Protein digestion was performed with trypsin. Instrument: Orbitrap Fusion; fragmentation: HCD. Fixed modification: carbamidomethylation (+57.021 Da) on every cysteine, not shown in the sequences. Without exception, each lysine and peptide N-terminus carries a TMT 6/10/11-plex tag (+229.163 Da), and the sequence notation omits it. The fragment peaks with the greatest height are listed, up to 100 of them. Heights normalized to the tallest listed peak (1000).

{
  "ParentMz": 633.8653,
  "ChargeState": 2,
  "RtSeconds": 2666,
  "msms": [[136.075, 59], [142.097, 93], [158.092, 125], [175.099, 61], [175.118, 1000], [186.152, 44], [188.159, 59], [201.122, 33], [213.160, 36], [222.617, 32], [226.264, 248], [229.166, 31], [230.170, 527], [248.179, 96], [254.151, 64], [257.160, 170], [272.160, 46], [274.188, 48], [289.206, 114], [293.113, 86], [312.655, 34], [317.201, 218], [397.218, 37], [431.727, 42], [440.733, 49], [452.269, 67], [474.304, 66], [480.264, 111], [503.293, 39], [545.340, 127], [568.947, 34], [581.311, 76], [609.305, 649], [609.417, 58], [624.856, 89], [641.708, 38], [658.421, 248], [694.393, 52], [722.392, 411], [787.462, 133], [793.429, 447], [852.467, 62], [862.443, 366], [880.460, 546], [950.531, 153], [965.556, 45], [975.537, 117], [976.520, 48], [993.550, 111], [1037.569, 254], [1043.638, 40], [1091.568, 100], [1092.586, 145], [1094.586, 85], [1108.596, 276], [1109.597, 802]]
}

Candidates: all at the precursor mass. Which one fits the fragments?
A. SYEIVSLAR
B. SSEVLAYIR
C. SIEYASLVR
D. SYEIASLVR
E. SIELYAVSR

The answer is D, SYEIASLVR. Matches (b and y ions) = 9 for A, 3 for B, 10 for C, 14 for D and 3 for E.

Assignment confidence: 99%
Fragment annotation: Imm-Y at 136.075 | y1-NH3 at 158.092 | y1 at 175.118 | int SL at 201.122 | int LV at 213.160 | intact tag at 230.170 | int IAS-H2O at 254.151 | y2-NH3 at 257.160 | int IAS at 272.160 | y2 at 274.188 | a1 at 289.206 | int YE at 293.113 | b1 at 317.201 | a2 at 452.269 | y4 at 474.304 | b2 at 480.264 | y5 at 545.340 | a3 at 581.311 | b3 at 609.305 | precursor-H2O++ at 624.856 | y6 at 658.421 | a4 at 694.393 | b4 at 722.392 | y7 at 787.462 | b5 at 793.429 | a6 at 852.467 | b6-H2O at 862.443 | b6 at 880.460 | y8 at 950.531 | b7-H2O at 975.537 | b7 at 993.550